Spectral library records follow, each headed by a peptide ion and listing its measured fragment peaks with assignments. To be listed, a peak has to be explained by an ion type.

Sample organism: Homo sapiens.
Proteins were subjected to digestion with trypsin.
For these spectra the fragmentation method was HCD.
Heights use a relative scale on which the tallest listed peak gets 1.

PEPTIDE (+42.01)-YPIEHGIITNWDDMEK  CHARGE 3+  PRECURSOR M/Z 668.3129
852.423: 1.00 b7
823.330: 0.52 y6
739.340: 0.52 b6
637.248: 0.47 y5
1038.420: 0.45 y8
159.092: 0.41 W immonium
937.368: 0.38 y7
965.507: 0.32 b8
522.222: 0.29 y4
147.113: 0.23 y1
136.076: 0.22 Y immonium
216.098: 0.18 internal TN
407.193: 0.17 y3
662.632: 0.16 precursor-NH3^3
682.322: 0.15 b5
129.102: 0.15 y1-H2O
258.146: 0.14 y2-H2O
276.156: 0.13 y2
1151.503: 0.13 y9
1021.382: 0.12 y8-NH3
130.086: 0.11 y1-NH3
790.351: 0.07 b13-NH3^2
104.053: 0.06 M immonium
654.324: 0.06 a5
Confidence in the match: 0.99